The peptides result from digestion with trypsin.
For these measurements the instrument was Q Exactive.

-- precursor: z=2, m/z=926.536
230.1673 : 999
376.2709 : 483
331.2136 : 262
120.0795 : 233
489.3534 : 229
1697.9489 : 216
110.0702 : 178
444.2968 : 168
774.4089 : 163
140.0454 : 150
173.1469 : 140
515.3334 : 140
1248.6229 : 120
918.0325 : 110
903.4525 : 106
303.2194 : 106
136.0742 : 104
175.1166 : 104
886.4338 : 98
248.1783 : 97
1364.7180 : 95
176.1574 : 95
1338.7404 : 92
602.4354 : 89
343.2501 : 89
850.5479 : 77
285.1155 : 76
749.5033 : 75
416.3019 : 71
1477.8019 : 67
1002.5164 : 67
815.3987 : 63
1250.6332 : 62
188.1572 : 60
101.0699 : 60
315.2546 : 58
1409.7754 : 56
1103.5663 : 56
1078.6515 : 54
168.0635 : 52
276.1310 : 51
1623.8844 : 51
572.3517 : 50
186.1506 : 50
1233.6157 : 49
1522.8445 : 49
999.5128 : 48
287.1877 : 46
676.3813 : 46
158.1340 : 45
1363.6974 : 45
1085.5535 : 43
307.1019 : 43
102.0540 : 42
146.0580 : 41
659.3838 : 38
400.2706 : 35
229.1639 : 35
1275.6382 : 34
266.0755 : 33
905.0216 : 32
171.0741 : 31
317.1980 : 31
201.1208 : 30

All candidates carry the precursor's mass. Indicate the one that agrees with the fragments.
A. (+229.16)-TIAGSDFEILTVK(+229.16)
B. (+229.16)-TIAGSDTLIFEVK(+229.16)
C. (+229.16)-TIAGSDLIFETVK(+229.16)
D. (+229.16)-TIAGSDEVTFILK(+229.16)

D
b and y ions that find a matching peak: 8 for A, 8 for B, 8 for C and 16 for D.

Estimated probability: 0.99
Ions assigned:
102.0540,imm E
120.0795,imm F
201.1208,internal VT
230.1673,tag ion
303.2194,a1
331.2136,b1
376.2709,y1
416.3019,a2
444.2968,b2
489.3534,y2
515.3334,b3
572.3517,b4
602.4354,y3
659.3838,b5
749.5033,y4
774.4089,b6
850.5479,y5
903.4525,b7
1002.5164,b8
1078.6515,y7
1085.5535,b9-H2O
1103.5663,b9
1250.6332,b10